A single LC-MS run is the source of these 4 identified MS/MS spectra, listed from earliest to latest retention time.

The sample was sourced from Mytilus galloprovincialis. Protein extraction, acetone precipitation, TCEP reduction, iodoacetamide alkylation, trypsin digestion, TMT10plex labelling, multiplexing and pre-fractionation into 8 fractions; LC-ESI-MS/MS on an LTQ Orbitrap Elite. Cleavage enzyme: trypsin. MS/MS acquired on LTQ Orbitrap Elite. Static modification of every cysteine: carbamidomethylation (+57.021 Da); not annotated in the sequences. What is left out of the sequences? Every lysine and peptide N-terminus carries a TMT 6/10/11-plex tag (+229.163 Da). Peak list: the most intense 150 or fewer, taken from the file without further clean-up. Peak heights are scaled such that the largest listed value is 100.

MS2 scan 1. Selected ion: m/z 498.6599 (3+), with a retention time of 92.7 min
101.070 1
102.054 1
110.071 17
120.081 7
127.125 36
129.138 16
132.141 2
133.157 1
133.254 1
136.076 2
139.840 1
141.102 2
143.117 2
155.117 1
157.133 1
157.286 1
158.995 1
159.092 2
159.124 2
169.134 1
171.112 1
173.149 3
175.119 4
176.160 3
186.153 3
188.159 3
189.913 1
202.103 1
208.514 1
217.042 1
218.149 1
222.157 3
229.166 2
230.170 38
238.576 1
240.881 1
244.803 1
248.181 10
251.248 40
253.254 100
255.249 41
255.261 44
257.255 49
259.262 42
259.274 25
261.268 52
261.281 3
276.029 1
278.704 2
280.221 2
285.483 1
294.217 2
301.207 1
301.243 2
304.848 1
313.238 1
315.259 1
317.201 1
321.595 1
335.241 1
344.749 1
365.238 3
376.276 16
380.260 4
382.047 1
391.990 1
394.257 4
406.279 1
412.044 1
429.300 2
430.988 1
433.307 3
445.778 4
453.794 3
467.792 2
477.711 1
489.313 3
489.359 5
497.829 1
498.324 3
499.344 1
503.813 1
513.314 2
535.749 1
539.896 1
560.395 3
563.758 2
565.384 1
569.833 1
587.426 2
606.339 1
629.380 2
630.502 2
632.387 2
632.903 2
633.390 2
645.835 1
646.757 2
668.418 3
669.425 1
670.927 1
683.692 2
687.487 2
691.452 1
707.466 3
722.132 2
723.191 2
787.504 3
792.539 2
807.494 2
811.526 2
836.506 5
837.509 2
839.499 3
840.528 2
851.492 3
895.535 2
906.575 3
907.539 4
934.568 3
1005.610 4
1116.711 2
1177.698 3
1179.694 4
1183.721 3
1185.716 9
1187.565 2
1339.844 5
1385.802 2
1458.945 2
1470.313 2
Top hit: KAEFALK
Posterior probability: 90%
Peak annotations: 102.054 is imm(E) | 120.081 is imm(F) | 127.125 is tag reporter | 129.138 is tag reporter | 230.170 is tag ion | 294.217 is b1 2+ | 376.276 is y1 | 394.257 is b3 2+ | 467.792 is b4 2+ | 489.359 is y2 | 560.395 is y3 | 587.426 is b1 | 707.466 is y4 | 787.504 is b3 | 836.506 is y5 | 837.509 is y5 isotope | 906.575 is a4 | 907.539 is y6 | 934.568 is b4 | 1005.610 is b5

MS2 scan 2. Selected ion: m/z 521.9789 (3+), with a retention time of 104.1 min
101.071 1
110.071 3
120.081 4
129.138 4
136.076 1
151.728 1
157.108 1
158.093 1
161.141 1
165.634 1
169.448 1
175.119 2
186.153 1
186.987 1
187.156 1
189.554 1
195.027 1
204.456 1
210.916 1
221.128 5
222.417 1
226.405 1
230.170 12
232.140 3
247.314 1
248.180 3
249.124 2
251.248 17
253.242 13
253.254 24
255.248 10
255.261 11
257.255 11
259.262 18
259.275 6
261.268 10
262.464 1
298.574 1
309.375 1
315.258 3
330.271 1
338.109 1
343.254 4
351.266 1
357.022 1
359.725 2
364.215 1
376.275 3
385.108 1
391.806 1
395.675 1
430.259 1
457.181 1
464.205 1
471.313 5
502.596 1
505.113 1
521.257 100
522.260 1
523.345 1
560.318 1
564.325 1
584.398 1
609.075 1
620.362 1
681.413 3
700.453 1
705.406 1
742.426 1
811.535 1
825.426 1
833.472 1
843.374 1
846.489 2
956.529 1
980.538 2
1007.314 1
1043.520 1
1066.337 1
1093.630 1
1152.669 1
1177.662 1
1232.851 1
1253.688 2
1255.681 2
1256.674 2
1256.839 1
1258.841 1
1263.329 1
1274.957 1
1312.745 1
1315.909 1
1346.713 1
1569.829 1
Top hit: IQIFDKEGR
Posterior probability: 90%
Peak annotations: 101.071 is imm(Q) | 120.081 is imm(F) | 129.138 is tag reporter | 157.108 is y1-H2O | 158.093 is y1-NH3 | 175.119 is y1 | 230.170 is tag ion | 232.140 is y2 | 315.258 is a1 | 343.254 is b1 | 359.725 is y4 2+ | 471.313 is b2 | 584.398 is b3 | 833.472 is y5 | 846.489 is b5 | 980.538 is y6 | 1093.630 is y7

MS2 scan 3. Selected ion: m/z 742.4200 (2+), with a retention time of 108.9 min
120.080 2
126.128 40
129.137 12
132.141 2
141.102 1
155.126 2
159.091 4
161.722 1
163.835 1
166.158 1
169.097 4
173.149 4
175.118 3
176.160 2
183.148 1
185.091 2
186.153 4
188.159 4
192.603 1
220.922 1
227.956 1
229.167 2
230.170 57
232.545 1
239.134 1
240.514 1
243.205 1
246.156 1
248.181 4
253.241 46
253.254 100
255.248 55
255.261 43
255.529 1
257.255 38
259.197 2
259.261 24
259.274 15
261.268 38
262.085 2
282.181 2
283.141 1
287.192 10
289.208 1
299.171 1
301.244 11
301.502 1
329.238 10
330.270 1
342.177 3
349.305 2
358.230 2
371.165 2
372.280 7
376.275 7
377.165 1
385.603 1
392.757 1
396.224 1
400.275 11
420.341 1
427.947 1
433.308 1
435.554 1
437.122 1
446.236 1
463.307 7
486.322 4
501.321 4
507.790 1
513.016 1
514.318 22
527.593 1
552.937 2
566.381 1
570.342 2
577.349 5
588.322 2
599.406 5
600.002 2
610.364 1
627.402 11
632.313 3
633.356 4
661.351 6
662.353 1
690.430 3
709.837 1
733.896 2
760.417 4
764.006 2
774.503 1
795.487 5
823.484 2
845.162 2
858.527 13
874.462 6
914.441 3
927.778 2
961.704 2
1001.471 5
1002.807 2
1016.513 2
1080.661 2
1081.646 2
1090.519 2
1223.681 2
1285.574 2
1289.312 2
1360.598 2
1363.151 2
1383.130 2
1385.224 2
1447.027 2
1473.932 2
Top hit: GITCVNFSK
Posterior probability: 90%
Peak annotations: 120.080 is imm(F) | 126.128 is tag reporter | 129.137 is tag reporter | 230.170 is tag ion | 259.197 is a1 | 287.192 is b1 | 372.280 is a2 | 376.275 is y1 | 400.275 is b2 | 463.307 is y2 | 501.321 is b3 | 633.356 is a4 | 661.351 is b4 | 662.353 is b4 isotope | 733.896 is p-NH3 2+ | 760.417 is b5 | 823.484 is y5 | 874.462 is b6
Further peaks fit a co-eluting peptide: VANLPAINSK/2 at m/z 742.96, with 514.318 is b3 | 577.349 is y3 | 627.402 is b4 | 690.430 is y4 | 795.487 is b6 | 858.527 is y6

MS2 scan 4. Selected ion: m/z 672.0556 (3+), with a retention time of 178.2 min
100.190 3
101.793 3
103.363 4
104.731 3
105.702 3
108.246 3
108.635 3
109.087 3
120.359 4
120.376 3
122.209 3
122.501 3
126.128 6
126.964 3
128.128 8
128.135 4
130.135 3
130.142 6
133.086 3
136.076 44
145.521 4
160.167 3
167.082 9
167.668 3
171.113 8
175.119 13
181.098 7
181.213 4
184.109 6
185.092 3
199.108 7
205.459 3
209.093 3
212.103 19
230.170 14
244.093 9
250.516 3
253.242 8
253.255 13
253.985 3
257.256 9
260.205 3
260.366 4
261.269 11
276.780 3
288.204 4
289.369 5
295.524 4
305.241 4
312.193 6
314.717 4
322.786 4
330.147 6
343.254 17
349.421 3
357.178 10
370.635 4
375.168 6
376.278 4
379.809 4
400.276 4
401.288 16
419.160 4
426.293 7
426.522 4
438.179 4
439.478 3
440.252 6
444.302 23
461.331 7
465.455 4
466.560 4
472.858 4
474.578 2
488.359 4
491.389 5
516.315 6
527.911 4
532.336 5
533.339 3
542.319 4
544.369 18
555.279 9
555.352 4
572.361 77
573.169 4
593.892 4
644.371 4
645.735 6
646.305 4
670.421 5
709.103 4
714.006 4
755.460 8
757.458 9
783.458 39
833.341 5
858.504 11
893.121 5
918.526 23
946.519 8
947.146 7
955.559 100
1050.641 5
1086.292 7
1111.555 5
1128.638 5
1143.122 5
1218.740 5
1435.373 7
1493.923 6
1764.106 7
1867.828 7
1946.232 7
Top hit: LTQPNYLPTLQDILR
Posterior probability: 99%
Peak annotations: 126.128 is tag reporter | 128.128 is tag reporter | 128.135 is tag reporter | 130.135 is tag reporter | 130.142 is tag reporter | 136.076 is imm(Y) | 171.113 is internal PT-CO | 175.119 is y1 | 181.098 is internal PT-H2O | 184.109 is internal PN-CO | 199.108 is internal PT | 212.103 is internal PN | 230.170 is tag ion | 244.093 is internal QD | 288.204 is y2 | 312.193 is internal LPT | 343.254 is b1 | 357.178 is internal LQD | 375.168 is internal PNY | 401.288 is y3 | 426.293 is b2-H2O | 440.252 is internal PTLQ | 444.302 is b2 | 516.315 is y4 | 544.369 is a3 | 555.279 is internal PTLQD | 572.361 is b3 | 644.371 is y5 | 755.460 is a5 | 757.458 is y6 | 783.458 is b5 | 858.504 is y7 | 918.526 is a6 | 946.519 is b6 | 955.559 is y8 | 1050.641 is y9-H2O